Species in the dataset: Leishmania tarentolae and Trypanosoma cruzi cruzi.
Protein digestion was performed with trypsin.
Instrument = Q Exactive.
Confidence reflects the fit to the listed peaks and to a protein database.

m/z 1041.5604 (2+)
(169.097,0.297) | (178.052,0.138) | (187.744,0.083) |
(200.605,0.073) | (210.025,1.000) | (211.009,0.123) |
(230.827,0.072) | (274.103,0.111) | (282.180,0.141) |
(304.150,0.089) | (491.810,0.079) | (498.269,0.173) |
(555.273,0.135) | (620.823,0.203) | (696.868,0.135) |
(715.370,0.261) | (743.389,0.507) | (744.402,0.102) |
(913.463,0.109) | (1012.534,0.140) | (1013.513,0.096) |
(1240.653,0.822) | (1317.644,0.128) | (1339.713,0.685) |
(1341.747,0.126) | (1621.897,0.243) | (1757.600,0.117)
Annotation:
mz,ion
304.150,y3 +DGI
743.389,y8
715.370,b7
913.463,b9 +PT
1012.534,b10 +V
1240.653,b12 +LD
620.823,b12(2+)
1339.713,b13 +V
498.269,b10-NH3(2+)
169.097,internal PA
274.103,internal SAD
282.180,internal PAI
555.273,internal PAISAD
Ranking:
1) RAGLSTEPTVLDVPAISADGI, probability 0.90
Mods: none
Formula: C90H152N24O32
Theoretical neutral mass: 2081.1004 Da
Explained intensity: 59%
Precursor neutral mass: 2081.106 Da